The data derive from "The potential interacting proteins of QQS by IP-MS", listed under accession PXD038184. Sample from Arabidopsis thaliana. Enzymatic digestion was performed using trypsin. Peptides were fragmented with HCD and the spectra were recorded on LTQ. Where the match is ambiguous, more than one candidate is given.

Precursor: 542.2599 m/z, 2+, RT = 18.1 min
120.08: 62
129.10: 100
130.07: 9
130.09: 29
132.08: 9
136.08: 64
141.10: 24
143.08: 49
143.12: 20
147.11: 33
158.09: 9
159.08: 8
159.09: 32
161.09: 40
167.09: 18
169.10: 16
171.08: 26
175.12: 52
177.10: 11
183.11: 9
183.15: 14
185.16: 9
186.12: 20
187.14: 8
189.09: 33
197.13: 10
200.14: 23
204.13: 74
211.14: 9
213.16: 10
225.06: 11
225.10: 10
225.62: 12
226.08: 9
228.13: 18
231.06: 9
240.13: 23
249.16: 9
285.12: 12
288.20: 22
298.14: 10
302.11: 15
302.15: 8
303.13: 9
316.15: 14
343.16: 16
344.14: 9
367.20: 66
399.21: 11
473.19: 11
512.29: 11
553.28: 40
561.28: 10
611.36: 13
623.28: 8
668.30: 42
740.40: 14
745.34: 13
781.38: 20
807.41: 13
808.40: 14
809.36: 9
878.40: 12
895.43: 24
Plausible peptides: no reliable match
Neutral mass: 1082.505 Da